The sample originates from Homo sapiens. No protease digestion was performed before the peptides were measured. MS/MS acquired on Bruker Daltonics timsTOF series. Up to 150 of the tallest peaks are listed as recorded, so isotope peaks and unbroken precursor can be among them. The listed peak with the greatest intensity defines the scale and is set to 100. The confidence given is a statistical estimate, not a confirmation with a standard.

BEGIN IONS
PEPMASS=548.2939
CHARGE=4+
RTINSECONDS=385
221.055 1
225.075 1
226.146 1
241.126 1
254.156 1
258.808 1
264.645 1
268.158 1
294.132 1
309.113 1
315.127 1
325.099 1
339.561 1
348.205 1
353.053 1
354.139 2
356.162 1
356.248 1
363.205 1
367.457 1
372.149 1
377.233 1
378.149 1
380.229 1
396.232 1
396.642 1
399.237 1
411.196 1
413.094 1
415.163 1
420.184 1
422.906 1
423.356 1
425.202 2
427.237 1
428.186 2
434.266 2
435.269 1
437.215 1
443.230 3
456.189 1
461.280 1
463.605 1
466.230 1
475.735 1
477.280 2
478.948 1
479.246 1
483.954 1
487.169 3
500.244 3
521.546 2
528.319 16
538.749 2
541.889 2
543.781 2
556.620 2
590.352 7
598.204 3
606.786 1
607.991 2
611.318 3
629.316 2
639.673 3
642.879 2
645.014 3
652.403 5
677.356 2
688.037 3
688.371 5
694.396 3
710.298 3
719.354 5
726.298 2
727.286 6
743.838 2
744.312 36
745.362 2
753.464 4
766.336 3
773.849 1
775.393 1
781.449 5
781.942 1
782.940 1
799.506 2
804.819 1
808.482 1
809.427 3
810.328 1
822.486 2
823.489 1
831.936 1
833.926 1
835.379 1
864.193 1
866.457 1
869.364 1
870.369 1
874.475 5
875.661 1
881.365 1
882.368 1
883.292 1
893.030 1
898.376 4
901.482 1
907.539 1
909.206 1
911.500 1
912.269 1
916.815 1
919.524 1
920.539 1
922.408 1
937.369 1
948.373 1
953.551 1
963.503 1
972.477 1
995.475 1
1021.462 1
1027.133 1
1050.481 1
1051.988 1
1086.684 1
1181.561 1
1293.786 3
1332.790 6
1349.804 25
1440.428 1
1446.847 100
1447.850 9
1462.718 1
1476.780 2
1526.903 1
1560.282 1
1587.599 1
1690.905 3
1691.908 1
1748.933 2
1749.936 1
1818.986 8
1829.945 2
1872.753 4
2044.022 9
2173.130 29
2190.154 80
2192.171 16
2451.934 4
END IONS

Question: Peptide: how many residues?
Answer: 20 residues.

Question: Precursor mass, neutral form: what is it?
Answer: By the relation M = (m/z − 1.00728) × 4, M is 2189.146 Da.

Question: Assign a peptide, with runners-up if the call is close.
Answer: {"KENAGEDPGLARQAPKPRKQ": 0.99}

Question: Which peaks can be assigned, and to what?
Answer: 254.156 internal-PR, 315.127 internal-ENA, 372.149 internal-ENAG, 377.233 y6++, 425.202 b4-H2O, 427.237 internal-ARQA, 443.230 b4, 500.244 b5, 528.319 y4, 543.781 parent-H2O++++, 590.352 y10++, 645.014 y18+++, 688.037 y19+++, 688.371 y19+++ isotope, 719.354 b14++, 726.298 b7-H2O, 727.286 b7-NH3, 744.312 b7, 753.464 y6, 781.449 y14++, 781.942 y14++ isotope, 831.936 b16++, 874.475 y16++, 881.365 b9-NH3, 882.368 b9-NH3 isotope, 898.376 b9, 901.482 y17-NH3++, 1332.790 y12-NH3, 1349.804 y12, 1446.847 y13, 1447.850 y13 isotope, 1690.905 y15, 1691.908 y15 isotope, 1818.986 y17, 2044.022 y19-H2O, 2190.154 parent

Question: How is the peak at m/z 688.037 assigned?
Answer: The peak at m/z 688.037 comes from y19+++, that is, the last 19 residues (ENAGEDPGLARQAPKPRKQ), charge 3+.

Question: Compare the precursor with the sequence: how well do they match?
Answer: Computed m/z 548.2989, giving -9.1 ppm error.

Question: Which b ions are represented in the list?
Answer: b4, b5, b7, b9, b14 and b16.